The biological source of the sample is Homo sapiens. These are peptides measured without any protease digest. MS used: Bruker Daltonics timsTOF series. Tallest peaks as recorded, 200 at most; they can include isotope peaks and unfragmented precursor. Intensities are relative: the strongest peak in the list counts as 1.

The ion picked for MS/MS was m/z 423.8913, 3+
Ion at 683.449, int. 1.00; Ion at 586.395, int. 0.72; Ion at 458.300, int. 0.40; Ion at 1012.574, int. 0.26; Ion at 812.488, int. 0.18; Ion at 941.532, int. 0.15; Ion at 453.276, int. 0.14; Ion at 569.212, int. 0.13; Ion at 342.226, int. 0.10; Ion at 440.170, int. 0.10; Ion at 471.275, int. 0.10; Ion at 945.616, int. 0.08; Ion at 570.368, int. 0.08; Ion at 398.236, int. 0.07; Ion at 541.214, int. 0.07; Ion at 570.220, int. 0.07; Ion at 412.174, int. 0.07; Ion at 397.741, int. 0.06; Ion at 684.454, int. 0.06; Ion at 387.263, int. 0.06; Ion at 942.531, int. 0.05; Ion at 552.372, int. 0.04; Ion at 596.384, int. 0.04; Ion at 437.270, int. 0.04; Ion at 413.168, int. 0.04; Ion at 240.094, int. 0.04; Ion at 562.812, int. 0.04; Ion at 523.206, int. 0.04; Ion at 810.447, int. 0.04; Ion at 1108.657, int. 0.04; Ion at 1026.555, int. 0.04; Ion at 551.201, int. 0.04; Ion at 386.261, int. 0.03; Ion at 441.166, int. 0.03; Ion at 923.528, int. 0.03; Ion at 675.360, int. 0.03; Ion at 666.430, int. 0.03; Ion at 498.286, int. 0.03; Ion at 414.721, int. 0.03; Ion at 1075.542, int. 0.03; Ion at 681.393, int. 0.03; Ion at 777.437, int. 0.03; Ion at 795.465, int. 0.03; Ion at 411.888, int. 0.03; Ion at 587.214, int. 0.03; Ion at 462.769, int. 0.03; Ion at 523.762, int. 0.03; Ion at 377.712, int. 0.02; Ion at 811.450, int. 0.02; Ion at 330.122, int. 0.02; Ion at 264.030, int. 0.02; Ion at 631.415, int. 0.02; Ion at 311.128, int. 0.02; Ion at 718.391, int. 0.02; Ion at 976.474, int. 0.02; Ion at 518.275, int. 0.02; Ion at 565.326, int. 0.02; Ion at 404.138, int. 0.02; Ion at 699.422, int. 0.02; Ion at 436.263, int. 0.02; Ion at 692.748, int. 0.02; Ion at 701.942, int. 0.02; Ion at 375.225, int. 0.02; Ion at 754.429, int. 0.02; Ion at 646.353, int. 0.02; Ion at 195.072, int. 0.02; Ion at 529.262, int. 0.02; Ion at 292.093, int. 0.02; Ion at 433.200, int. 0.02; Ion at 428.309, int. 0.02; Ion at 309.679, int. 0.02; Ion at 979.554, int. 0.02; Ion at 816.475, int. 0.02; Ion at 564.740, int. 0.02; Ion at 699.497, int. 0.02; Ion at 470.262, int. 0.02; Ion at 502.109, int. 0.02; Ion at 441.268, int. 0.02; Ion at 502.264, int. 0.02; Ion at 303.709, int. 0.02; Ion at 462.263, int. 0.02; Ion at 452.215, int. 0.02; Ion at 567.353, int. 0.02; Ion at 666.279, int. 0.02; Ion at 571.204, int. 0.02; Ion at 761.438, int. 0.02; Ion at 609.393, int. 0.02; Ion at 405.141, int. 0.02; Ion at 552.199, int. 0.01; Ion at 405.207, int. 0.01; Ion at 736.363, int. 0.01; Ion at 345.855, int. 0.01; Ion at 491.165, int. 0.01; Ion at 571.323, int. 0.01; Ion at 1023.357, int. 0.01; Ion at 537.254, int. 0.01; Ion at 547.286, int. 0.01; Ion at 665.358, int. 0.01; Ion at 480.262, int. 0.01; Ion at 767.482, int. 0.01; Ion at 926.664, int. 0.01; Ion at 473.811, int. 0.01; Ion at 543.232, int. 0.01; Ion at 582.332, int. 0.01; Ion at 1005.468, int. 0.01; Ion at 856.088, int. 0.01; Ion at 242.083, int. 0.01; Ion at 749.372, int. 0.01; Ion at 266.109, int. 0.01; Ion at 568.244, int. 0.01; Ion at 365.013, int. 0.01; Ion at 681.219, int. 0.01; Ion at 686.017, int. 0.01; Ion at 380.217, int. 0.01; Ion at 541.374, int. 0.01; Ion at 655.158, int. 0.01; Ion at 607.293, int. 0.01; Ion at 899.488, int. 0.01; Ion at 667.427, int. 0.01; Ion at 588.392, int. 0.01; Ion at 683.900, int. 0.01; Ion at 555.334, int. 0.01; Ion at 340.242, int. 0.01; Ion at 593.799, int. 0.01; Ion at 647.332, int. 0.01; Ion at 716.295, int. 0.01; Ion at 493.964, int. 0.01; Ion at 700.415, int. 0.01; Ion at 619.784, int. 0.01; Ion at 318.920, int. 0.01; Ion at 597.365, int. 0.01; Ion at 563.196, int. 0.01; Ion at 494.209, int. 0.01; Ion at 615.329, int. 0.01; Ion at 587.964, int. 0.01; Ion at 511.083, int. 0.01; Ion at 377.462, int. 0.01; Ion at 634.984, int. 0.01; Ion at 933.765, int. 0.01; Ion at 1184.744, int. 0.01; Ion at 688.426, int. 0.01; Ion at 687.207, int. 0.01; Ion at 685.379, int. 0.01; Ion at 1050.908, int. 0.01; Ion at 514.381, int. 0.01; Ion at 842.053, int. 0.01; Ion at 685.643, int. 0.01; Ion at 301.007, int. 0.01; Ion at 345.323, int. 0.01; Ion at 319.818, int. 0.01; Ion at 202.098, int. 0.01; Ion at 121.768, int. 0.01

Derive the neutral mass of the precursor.
Result 1268.652 Da; calc: (m/z − 1.00728) × 3.

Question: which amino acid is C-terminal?
Residue: leucine or isoleucine (L/I).

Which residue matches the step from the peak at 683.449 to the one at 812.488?
Delta = 129.039; match: glutamate (E) (residue mass 129.043).

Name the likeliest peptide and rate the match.
QEAEEPKARVL - confident, 99%

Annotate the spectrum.
683.449 = y6, 586.395 = y5, 458.300 = y4, 1012.574 = y9, 812.488 = y7, 941.532 = y8, 569.212 = b5-H2O, 342.226 = y6²⁺, 440.170 = b4-H2O, 471.275 = y8²⁺, 398.236 = y7-NH3²⁺, 570.220 = b5-H2O isotope, 397.741 = y7-H2O²⁺, 684.454 = y6 isotope, 387.263 = y3, 942.531 = y8 isotope, 240.094 = b2-H2O, 562.812 = y10-NH3²⁺, 441.166 = b4-NH3, 923.528 = y8-H2O, 666.430 = y6-NH3, 498.286 = y9-NH3²⁺, 795.465 = y7-NH3, 587.214 = b5, 462.769 = y8-NH3²⁺, 330.122 = int EAE, 311.128 = b3-H2O, 433.200 = b8-H2O²⁺, 441.268 = y4-NH3, 462.263 = y8-H2O²⁺, 666.279 = b6-H2O, 571.323 = y10²⁺, 667.427 = y6-NH3 isotope

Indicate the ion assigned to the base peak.
At m/z 683.449: y6, corresponding to the last 6 residues (PKARVL), charge 1+.

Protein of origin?
M-phase inducer phosphatase 2 (CDC25B, P30305), residues 361 to 371.